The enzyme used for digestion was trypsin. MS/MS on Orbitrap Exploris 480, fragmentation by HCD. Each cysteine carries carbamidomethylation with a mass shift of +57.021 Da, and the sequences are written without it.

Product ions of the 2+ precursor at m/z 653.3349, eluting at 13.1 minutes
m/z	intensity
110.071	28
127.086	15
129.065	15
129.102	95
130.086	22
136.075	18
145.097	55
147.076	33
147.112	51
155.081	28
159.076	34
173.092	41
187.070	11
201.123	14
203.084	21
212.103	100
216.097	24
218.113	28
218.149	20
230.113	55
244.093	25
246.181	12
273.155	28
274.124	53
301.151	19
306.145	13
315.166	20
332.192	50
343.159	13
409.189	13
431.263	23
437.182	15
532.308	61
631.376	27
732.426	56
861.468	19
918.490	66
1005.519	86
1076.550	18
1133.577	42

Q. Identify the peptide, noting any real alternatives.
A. ATGASGETVTVNAK (near certain, 99%)

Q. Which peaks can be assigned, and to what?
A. 147.112 [y1], 218.149 [y2], 332.192 [y3], 431.263 [y4], 532.308 [y5], 631.376 [y6], 732.426 [y7], 861.468 [y8], 918.490 [y9], 1005.519 [y10], 1076.550 [y11], 1133.577 [y12], 173.092 [b2], 230.113 [b3], 301.151 [b4], 129.102 [y1-H2O], 130.086 [y1-NH3], 201.123 [y2-NH3], 315.166 [y3-NH3], 155.081 [b2-H2O], 212.103 [b3-H2O], 145.097 [a2], 273.155 [a4], 129.065 [int GA], 159.076 [int TG], 187.070 [int GE], 216.097 [int GAS]

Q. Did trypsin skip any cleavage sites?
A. No, none.

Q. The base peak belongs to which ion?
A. The annotation at m/z 212.103 is b3-H2O, which stands for the first 3 residues (ATG), charge 1+ after loss of water.